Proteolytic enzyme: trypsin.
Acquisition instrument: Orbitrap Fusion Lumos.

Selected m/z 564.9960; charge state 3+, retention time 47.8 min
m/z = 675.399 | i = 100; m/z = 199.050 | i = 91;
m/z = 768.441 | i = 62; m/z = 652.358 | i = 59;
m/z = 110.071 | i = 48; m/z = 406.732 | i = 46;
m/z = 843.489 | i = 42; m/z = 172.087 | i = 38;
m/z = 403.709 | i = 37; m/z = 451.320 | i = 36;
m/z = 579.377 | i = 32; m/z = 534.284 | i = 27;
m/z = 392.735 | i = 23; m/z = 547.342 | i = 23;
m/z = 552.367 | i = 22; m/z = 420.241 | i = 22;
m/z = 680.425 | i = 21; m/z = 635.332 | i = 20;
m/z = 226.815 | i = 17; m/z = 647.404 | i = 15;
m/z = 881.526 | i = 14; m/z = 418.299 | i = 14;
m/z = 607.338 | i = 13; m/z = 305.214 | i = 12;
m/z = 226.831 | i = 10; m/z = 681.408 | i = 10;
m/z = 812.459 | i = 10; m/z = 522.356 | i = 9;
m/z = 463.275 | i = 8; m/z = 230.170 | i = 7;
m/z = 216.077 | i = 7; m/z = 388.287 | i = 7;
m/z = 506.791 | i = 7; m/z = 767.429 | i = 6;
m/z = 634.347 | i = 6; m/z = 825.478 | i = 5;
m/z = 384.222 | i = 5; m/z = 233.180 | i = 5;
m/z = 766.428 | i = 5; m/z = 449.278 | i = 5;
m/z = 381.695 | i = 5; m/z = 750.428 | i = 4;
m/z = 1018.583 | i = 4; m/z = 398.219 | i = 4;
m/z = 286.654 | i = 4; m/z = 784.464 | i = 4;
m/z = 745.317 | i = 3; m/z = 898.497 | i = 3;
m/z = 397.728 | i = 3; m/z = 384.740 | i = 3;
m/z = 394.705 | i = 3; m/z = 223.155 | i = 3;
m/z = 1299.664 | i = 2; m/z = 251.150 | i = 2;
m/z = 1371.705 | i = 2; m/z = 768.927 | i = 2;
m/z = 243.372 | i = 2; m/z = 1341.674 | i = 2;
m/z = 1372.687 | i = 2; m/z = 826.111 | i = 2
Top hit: [TMTpro]-IEQHLSETK[TMTpro] - 65%; [TMTpro]-IEQHISETK[TMTpro] - 35%
The sequence fits with Ile and with Leu.
Measured neutral mass: 1691.966 Da
Fragment ions under the best match:
110.071: immonium H
223.155: internal HL-CO
251.150: internal HL
305.214: cleaved tag
397.728: b4-H2O(2+)
398.219: b4-NH3(2+)
406.732: b4(2+)
418.299: b1
451.320: y1
463.275: b5(2+)
506.791: b6(2+)
547.342: b2
552.367: y2
647.404: a3
675.399: b3
681.408: y3
750.428: y4-H2O
768.441: y4
784.464: a4
812.459: b4
881.526: y5
1018.583: y6